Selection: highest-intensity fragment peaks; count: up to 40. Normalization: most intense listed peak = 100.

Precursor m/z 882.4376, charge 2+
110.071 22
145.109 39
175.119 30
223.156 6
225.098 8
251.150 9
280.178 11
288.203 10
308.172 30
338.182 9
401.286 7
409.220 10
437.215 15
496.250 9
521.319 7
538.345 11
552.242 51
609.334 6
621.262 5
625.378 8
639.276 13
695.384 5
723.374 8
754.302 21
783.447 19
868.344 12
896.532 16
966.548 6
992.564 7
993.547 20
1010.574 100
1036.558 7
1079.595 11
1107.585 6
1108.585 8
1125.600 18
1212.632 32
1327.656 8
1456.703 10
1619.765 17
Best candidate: [iTRAQ4plex]-YEDSN[Deamidated]NLGTSHLLR, high, 99%
Modified residues: an iTRAQ 4-plex tag on the N-terminus and deamidation on N5
Elemental formula: C72[13C]3H118N21[15N]O27
Calculated mass: 1762.8608 Da
Explained intensity: 88%
Bond coverage: 12 of 13
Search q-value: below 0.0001
Protein's organism: Mus musculus
Residues the ladder does not order: G8-T9
What each peak is:
- 1010.574: y9
- 552.242: b3
- 145.109: tag ion
- 1212.632: y11
- 308.172: b1
- 175.119: y1
- 110.071: imm H
- 754.302: b5
- 993.547: y9-17
- 783.447: y7
- 1125.600: y10
- 896.532: y8
- 437.215: b2
- 639.276: b4
- 868.344: b6
- 280.178: a1
- 538.345: y4
- 288.203: y2
- 409.220: a2
- 1456.703: y13
- 251.150: int(HL)
- 338.182: int(SHL)
- 1327.656: y12
- 225.098: int(SH)
- 625.378: y5
- 401.286: y3
- 992.564: y9-18
- 521.319: y4-17
- 1107.585: y10-18
- 223.156: int(HL-28)
- 621.262: b4-18

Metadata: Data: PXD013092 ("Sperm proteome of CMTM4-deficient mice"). Source organism: Mus musculus. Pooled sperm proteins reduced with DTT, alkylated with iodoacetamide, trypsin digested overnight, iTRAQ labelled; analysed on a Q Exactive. Sample conditions: material: sperm; itraq mix: Cmtm4 knockout and wild type. The digestion used trypsin. Data were collected on Q Exactive.